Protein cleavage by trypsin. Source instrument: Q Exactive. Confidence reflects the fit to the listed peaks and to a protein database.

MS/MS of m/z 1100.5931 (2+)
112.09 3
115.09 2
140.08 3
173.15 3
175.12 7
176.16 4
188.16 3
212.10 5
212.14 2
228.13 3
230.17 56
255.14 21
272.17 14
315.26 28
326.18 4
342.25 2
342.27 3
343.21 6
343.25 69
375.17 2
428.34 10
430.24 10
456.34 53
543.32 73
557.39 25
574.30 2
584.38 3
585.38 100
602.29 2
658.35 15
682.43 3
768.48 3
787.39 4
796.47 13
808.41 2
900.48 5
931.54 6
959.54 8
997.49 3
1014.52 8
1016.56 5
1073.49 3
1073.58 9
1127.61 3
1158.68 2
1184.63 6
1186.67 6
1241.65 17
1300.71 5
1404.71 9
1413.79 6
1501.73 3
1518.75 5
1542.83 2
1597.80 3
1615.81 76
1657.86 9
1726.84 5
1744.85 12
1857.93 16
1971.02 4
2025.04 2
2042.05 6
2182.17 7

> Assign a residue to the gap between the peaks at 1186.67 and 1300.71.
The match is asparagine (N): gap 114.04, residue mass 114.04.

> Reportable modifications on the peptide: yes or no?
Yes, a TMT 6/10/11-plex tag on the N-terminus.

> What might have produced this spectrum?
(+229.16)-LLEPNYGGINLEDISAPR, 99%

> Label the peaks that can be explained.
R-17 immonium (112.09), y1 (175.12), PN internal (212.10), IN internal (228.13), cleaved tag (230.17), y2-17 (255.14), y2 (272.17), a1 (315.26), y3-17 (326.18), y3 (343.21), b1 (343.25), PNY internal (375.17), a2 (428.34), y4 (430.24), b2 (456.34), y5 (543.32), a3 (557.39), b3 (585.38), PNYGGI internal (602.29), y6 (658.35), b4 (682.43), a5 (768.48), y7 (787.39), b5 (796.47), y15^2 (808.41), y8 (900.48), a6 (931.54), b6 (959.54), y9-17 (997.49), y9 (1014.52), b7 (1016.56), b8 (1073.58), y10 (1127.61), a9 (1158.68), y11 (1184.63), b9 (1186.67), y12 (1241.65), b10 (1300.71), y13 (1404.71), b11 (1413.79), y14-17 (1501.73), y14 (1518.75), b12 (1542.83), y15-18 (1597.80), y15 (1615.81), b13 (1657.86), y16-18 (1726.84), y16 (1744.85), y17 (1857.93)